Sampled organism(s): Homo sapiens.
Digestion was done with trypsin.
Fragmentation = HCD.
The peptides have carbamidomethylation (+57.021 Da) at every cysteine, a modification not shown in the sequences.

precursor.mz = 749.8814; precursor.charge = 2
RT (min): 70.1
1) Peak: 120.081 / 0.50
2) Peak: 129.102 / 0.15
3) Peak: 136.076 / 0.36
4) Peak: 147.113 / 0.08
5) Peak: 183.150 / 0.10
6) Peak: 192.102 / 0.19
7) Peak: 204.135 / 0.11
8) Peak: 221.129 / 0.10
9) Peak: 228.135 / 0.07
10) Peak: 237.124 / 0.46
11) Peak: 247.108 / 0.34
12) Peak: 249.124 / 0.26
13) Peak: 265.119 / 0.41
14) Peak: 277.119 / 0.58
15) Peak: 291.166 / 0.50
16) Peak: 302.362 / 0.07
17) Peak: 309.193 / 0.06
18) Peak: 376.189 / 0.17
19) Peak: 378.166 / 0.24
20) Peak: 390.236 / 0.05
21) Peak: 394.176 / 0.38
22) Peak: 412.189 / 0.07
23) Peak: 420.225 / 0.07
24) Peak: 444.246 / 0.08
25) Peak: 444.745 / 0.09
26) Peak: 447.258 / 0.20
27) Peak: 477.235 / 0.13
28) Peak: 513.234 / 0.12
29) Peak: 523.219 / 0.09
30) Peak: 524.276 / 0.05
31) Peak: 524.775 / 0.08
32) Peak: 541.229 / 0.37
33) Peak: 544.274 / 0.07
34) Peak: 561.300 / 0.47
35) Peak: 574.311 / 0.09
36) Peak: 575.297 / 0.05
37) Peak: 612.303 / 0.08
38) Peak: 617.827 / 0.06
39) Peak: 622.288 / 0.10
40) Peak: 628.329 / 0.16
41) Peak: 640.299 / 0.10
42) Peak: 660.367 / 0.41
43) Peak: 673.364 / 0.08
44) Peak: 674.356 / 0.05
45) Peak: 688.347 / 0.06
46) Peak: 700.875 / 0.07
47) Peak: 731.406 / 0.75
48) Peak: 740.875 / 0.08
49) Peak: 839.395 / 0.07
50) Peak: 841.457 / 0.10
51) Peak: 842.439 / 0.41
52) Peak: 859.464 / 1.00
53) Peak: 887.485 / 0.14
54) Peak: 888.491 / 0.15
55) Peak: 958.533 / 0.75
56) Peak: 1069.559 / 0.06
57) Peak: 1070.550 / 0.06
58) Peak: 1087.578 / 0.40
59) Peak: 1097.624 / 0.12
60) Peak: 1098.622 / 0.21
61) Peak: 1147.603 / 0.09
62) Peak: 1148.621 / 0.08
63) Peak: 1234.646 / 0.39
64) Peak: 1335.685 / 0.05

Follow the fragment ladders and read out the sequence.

Since the precursor at m/z 749.8814 has charge 2+, its neutral mass is 1497.748 Da.

y fragments, read from the C-terminus, starting with one water and one proton (19.018):
y1 147.113: +128.095 = K
y2 204.135: +57.022 = G
y3 291.166: +87.031 = S
y4 390.236: +99.070 = V
y5 447.258: +57.022 = G
y6 561.300: +114.042 = N
y7 660.367: +99.067 = V
y8 731.406: +71.039 = A
y9 859.464: +128.058 = Q
y10 958.533: +99.069 = V
y11 1087.578: +129.045 = E
y12 1234.646: +147.068 = F
y13 1335.685: +101.039 = T
Subtract the last y ion from the whole peptide (MH+): 163.07 = Y

Reading the b ions from the N-terminus, with a proton (1.007) as the start:
b2 265.119: +264.112 = tentatively T + Y, order unknown
b3 412.189: +147.070 = F
b4 541.229: +129.040 = E
b5 640.299: +99.070 = V
b7 839.395: +199.096 = tentatively A + Q, order unknown

Peptide match YTFEVQAVNGVSGK; calc. mass 1497.746 Da.

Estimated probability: 99%
Peak assignments: immonium F (120.081); y1-H2O (129.102); immonium Y (136.076); y1 (147.113); y2 (204.135); TF-CO internal (221.129); VQ internal (228.135); a2 (237.124); b2-H2O (247.108); TF internal (249.124); b2 (265.119); FE internal (277.119); y3 (291.166); FEV internal (376.189); TFE internal (378.166); y4 (390.236); b3-H2O (394.176); b3 (412.189); y5 (447.258); TFEV internal (477.235); a4 (513.234); b4-H2O (523.219); b4 (541.229); y6-NH3 (544.274); y6 (561.300); a5 (612.303); y12++ (617.827); b5-H2O (622.288); b5 (640.299); y7 (660.367); y8 (731.406); parent-H2O++ (740.875); b7 (839.395); y9-H2O (841.457); y9-NH3 (842.439); y9 (859.464); y10 (958.533); y11-H2O (1069.559); y11-NH3 (1070.550); y11 (1087.578); y12 (1234.646); y13 (1335.685)